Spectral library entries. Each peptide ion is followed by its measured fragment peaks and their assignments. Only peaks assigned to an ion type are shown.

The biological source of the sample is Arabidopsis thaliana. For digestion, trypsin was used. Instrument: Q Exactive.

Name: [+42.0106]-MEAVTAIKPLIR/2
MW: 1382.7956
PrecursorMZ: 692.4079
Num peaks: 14
456.306 15 y8 2+
473.204 11 b4
498.343 17 y4
505.843 5 y9 2+
541.360 7 y10 2+
556.244 9 b5-H2O
574.258 6 b5
605.879 5 y11 2+
626.432 18 y5
739.521 24 y6
810.563 35 y7
911.608 100 y8
1010.677 31 y9
1081.714 17 y10
Match confidence: very strong

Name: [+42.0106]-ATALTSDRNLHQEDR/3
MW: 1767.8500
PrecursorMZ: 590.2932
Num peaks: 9
534.278 13 y8 2+
547.250 6 y4
635.302 24 y10 2+
676.825 9 y11-H2O 2+
685.827 85 y11 2+
733.863 10 y12-NH3 2+
742.373 100 y12 2+
777.887 67 y13 2+
828.409 18 y14 2+
Match confidence: very strong